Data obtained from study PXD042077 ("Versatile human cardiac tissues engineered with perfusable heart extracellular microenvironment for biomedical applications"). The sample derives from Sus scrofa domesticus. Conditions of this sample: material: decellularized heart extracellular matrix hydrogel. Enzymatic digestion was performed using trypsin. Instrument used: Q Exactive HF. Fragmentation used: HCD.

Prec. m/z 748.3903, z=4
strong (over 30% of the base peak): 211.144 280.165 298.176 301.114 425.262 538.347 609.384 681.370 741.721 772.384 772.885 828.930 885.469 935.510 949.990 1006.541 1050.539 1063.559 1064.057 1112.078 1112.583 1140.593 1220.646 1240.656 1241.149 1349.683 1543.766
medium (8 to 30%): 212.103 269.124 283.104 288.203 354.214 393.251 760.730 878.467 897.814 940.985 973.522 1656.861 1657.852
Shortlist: {"DGQPLSLGPNIEIIH[Carbamidomethyl]EGLDYYALHIR": "good, 90%"}
Modifications: carbamidomethylation on H15
Chemical formula: C135H208N36O41
Monoisotopic mass: 2989.5298 Da
Precursor error: +0.8 ppm
Intensity explained: 92%
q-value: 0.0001
Observed mass: 2989.532 Da
Stretches of unproven order: D1-Q3, P4-L5, S6-L7, G17-L18, I25-R26
Peaks accounted for:
| m/z | ion |
|---|---|
| 211.144 | PL internal |
| 212.103 | PN internal |
| 269.124 | GPN internal |
| 280.165 | PLS-H2O internal |
| 283.104 | b3-H2O |
| 288.203 | y2 |
| 298.176 | PLS internal |
| 301.114 | b3 |
| 425.262 | y3 |
| 538.347 | y4 |
| 609.384 | y5 |
| 741.721 | y18+++ |
| 760.730 | y19+++ |
| 772.384 | y12++ |
| 772.885 | y12++ isotope |
| 828.930 | y13++ |
| 885.469 | y14++ |
| 935.510 | y7 |
| 940.985 | y15-H2O++ |
| 949.990 | y15++ |
| 1006.541 | y16++ |
| 1050.539 | y8 |
| 1063.559 | y17++ |
| 1064.057 | y17++ isotope |
| 1112.078 | y18++ |
| 1112.583 | y18++ isotope |
| 1140.593 | y19++ |
| 1220.646 | y10 |
| 1240.656 | y21++ |
| 1241.149 | y21++ isotope |
| 1349.683 | y11 |
| 1543.766 | y12 |
| 1656.861 | y13 |
| 1657.852 | y13 isotope |